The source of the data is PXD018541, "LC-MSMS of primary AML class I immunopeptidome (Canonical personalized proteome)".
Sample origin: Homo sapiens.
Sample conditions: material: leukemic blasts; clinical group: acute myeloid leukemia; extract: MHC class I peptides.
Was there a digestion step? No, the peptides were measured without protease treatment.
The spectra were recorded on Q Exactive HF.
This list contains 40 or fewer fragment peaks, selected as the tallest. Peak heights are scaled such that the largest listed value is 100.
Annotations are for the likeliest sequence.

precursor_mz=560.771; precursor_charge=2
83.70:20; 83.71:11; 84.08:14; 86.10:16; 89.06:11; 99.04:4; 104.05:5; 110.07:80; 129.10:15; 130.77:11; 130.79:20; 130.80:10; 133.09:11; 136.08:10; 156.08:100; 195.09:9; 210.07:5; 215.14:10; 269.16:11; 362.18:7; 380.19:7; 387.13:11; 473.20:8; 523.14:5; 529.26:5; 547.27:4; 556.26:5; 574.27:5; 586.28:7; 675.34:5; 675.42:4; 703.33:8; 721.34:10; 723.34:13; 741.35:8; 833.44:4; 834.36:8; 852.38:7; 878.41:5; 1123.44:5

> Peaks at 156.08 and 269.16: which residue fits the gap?
gap=113.08; residue=leucine or isoleucine (L/I); residue mass=113.08

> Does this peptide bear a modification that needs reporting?
No.

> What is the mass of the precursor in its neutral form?
By the relation M = (m/z − 1.00728) × 2, M is 1119.527 Da.

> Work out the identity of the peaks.
156.08 = y1 +H, 269.16 = y2 +L, 547.27 = y4 +FM, 741.35 = y6 +GH, 878.41 = y7 +H, 380.19 = b3 +ELH, 574.27 = b5 +GH, 721.34 = b6 +F, 852.38 = b7 +M, 529.26 = y4-H2O, 362.18 = b3-H2O, 556.26 = b5-H2O, 703.33 = b6-H2O, 834.36 = b7-H2O, 215.14 = a2, 195.09 = internal HG, 473.20 = internal GHFM, 86.10 = L/I immonium, 104.05 = M immonium, 110.07 = H immonium

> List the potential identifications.
ELHGHFMLH
Estimated confidence: 0.99
Also possible: none in contention

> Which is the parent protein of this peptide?
Zinc finger protein 428 (ZNF428, Q96B54), residues 175 to 183.